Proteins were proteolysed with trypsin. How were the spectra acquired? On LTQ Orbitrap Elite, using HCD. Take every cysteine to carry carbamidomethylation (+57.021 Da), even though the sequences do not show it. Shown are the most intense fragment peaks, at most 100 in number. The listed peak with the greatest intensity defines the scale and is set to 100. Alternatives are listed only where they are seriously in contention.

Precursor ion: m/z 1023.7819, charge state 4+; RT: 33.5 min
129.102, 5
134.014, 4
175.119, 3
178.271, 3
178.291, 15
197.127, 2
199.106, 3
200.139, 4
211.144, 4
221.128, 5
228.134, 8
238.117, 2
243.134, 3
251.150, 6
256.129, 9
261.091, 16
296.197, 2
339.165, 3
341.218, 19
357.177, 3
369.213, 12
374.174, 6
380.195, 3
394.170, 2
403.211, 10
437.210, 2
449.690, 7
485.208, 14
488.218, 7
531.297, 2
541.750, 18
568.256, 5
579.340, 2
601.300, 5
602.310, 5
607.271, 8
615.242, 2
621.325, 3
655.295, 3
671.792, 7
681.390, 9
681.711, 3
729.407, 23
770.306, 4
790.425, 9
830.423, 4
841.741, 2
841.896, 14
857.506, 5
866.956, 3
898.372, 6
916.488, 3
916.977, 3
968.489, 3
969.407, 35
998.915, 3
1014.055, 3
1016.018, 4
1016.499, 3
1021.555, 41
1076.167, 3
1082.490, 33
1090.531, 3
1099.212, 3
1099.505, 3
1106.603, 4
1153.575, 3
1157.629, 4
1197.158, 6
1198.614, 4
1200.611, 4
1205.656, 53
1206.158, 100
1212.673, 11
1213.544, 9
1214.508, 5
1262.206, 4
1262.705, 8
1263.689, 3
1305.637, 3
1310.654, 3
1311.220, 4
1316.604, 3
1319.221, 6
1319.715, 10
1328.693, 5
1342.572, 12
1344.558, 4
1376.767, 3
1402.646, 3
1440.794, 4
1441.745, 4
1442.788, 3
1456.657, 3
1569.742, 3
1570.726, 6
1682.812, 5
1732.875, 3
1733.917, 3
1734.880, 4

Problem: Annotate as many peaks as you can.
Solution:
- y1 +R, 175.119
- y3 +PM, 403.211
- y6 +PTK, 729.407
- y7 +K, 857.506
- y10 +QNL, 1212.673
- y12 +LD, 1440.794
- y14^2 +YE, 866.956
- y15^2 +V, 916.488
- y17^2 +PI, 1021.555
- y19^2 +GI, 1106.603
- y21^2 +PT, 1205.656
- y22^2 +L, 1262.206
- y23^2 +N, 1319.221
- b2 +HL, 251.150
- b3 +E, 380.195
- b4 +G, 437.210
- b5 +M, 568.256
- b6 +S, 655.295
- b7 +D, 770.306
- b8 +Q, 898.372
- b8^2, 449.690
- b9 +A, 969.407
- b9^2, 485.208
- b10 +I, 1082.490
- b10^2, 541.750
- b11 +M, 1213.544
- b11^2, 607.271
- b12 +E, 1342.572
- b12^2, 671.792
- b15^2 +LNL, 841.896
- y21-NH3^2, 1197.158
- internal PT, 199.106
- internal LN-CO, 200.139
- internal LP, 211.144
- internal LN, 228.134
- internal PTG-H2O, 238.117
- internal LE, 243.134
- internal PTG, 256.129
- internal ME, 261.091
- internal ELN-H2O, 339.165
- internal LNL, 341.218
- internal ELN, 357.177
- internal LPTG, 369.213
- internal IME, 374.174
- internal MELN, 488.218
- y21^2 13C, 1206.158
- y22^2 13C, 1262.705
- y23^2 13C, 1319.715

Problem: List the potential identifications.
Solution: HLEGMSDQAIMELNLPTGIPIVYELDQNLKPTKPMR
Confidence in the match: 99%